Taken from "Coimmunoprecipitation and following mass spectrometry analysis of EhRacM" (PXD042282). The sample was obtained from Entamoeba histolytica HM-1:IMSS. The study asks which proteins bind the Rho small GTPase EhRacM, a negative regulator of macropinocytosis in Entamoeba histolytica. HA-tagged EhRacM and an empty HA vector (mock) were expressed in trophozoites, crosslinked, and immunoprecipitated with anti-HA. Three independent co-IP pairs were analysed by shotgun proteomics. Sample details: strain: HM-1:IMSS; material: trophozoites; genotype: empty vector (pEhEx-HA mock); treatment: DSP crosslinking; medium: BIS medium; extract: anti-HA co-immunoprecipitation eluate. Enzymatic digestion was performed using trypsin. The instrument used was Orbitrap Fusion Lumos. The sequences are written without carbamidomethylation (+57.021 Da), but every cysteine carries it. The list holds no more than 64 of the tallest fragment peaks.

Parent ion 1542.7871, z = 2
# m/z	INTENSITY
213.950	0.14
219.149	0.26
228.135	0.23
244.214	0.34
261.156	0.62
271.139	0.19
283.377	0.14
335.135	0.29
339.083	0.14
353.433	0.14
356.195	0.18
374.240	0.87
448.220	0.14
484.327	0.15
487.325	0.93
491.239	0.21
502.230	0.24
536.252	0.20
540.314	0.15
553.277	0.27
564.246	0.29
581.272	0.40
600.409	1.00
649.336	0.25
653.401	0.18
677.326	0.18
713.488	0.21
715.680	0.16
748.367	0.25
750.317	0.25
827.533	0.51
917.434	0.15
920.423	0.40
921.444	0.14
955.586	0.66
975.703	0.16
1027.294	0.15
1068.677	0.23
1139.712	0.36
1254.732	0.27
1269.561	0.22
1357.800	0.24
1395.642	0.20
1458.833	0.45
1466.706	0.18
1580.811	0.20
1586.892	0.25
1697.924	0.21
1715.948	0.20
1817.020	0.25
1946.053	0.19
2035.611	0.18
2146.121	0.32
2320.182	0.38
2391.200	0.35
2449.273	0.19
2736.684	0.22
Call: FVGNYIASSSNETQQGFDAIQNILLINK
Probability: 0.99
Molecular formula: C137H214N36O45
Calculated mass: 3083.5564 Da
Precursor mass error: +1.1 ppm
Intensity explained: 66%
Cleavages seen: 17 of 27
From protein: Ras GTPase activating protein, putative (EHI_035800, C4LY07)
Taxon: Entamoeba histolytica
Neutral mass: 3083.560 Da
Explained peaks:
ion	m/z
a2+	219.149
internal-NI	228.135
y2+	261.156
internal-VGN	271.139
internal-GNY	335.135
internal-IQN	356.195
y3+	374.240
internal-GNYI	448.220
y4+	487.325
a5+	553.277
b5-NH3+	564.246
b5+	581.272
y5+	600.409
b6-NH3+	677.326
y6+	713.488
b7-NH3+	748.367
y7+	827.533
b9-H2O+	921.444
y8+	955.586
y9+	1068.677
y10+	1139.712
y11+	1254.732
b12+	1269.561
y13+	1458.833
y14+	1586.892
y15-NH3+	1697.924
y19+	2146.121
y21+	2320.182
y22+	2391.200